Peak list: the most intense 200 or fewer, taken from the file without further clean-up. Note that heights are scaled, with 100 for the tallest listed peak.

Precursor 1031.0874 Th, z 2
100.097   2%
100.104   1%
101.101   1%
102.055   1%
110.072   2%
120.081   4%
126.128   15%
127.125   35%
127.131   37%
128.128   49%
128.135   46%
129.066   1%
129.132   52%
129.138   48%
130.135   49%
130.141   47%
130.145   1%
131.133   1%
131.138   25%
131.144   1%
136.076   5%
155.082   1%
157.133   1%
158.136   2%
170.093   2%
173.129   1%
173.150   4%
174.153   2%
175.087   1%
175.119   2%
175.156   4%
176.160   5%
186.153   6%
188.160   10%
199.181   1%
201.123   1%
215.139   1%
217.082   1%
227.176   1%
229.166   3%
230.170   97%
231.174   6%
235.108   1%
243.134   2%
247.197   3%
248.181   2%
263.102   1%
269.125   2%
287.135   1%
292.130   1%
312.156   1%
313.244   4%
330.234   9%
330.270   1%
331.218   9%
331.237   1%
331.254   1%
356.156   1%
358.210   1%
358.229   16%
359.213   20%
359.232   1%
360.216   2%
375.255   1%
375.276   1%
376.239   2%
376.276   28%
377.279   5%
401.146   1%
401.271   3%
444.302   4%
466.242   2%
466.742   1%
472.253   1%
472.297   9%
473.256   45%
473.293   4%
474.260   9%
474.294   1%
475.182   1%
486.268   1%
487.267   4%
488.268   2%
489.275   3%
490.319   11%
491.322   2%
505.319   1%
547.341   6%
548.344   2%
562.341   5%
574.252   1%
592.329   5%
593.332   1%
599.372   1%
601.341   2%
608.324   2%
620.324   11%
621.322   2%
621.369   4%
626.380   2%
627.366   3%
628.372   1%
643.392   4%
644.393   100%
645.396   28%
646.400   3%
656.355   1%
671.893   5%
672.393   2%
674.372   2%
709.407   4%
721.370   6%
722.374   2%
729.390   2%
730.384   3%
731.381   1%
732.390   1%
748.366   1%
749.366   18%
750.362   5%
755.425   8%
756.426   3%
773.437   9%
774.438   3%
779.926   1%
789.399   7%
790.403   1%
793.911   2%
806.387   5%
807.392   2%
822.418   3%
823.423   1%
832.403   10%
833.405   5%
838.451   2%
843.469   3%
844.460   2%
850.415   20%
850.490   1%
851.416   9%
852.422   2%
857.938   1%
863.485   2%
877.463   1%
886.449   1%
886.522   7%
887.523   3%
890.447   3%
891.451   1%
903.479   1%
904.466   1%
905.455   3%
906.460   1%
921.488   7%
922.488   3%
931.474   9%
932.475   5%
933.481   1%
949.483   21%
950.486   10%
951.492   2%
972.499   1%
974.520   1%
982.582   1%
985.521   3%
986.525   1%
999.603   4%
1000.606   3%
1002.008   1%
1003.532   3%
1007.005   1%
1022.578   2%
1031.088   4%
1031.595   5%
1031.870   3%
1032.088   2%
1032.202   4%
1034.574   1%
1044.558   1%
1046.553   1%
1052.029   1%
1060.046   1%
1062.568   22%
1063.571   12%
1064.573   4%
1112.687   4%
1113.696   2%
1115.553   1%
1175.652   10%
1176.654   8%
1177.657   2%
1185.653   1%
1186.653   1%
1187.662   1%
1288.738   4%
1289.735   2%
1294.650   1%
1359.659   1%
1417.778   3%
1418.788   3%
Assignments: y1 +K(+229.16) 376.276, y2 +N 490.319, y3 +G 547.341, y4 +P 644.393, y5 +E 773.437, y6 +L 886.522, y7 +L 999.603, y8 +L 1112.687, b1 +(+229.16)-Q 358.229, b2 +D 473.256, b3 +F 620.324, b4 +E 749.366, b5 +T 850.415, b6 +V 949.483, b7 +L 1062.568, b8 +L 1175.652, b9 +L 1288.738, b10 +E 1417.778, y2-NH3 473.293, y4-H2O 626.380, y4-NH3 627.366, y5-H2O 755.425, y7-NH3 982.582, y13-H2O^2 843.469, b5-H2O 832.403, b6-H2O 931.474, b7-H2O 1044.558, a1 330.234, a3 592.329, a4 721.370, a5 822.418, a6 921.488, a7 1034.574, parent-NH3^2 1022.578, parent^2 1031.088, PG internal 155.082, TV-CO internal 173.129, LL-CO internal 199.181, TV internal 201.123, LE-CO internal 215.139, LL internal 227.176, DF-CO internal 235.108, LE internal 243.134, DF internal 263.102, PGN internal 269.125, immonium E 102.055, immonium F 120.081, cleaved tag 230.170, reporter 126.128, reporter 127.125, reporter 127.131, reporter 128.128, reporter 128.135, reporter 129.132, reporter 129.138, reporter 130.135, reporter 130.141, reporter 130.145, reporter 131.133, reporter 131.138, reporter 131.144, cleaved tag+i 231.174, a1+i 331.237, b1+i 359.232, y1+i 377.279, b2+i 474.260, y2-NH3+i 474.294, y2+i 491.322, y3+i 548.344, a3+i 593.332, b3+i 621.322, y4-NH3+i 628.372, y4+i 645.396, y4+2i 646.400, a4+i 722.374, y5-H2O+i 756.426, y5+i 774.438, a5+i 823.423, b5-H2O+i 833.405, b5+i 851.416, b5+2i 852.422, y6+i 887.523, a6+i 922.488, b6-H2O+i 932.475, b6-H2O+2i 933.481, b6+i 950.486, b6+2i 951.492, y7+i 1000.606, parent^2+i 1031.595, parent^2+2i 1032.088, b7+i 1063.571, b7+2i 1064.573, y8+i 1113.696, b8+i 1176.654, b8+2i 1177.657, b9+i 1289.735, b10+i 1418.788
Ranking:
1. (+229.16)-QDFETVLLLEPGNK(+229.16), almost certain
Formula: C88[13C]8H155N19[15N]2O28 | Theoretical neutral mass: 2060.1560 Da | Share of listed intensity explained: 82% | Source protein: RNA polymerase II-associated protein 3 (Rpap3, Q9D706) | Protein positions: 373-386 | Species: Mus musculus | Precursor neutral mass: 2060.160 Da | Order not shown by the fragments: none

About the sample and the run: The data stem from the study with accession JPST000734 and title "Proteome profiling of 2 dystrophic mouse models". The sample was prepared from Mus musculus. Sample conditions: strain: C57BL/6 background; material: tibialis anterior muscle; health: mixed: healthy and Duchenne muscular dystrophy models; time: 16 weeks of age; multiplexed genotypes: wild type, mdx, mdx52 (3 mice each); fraction: IEF fraction 24. Cleavage enzyme: trypsin. Precursors were fragmented using HCD; instrument: Q Exactive.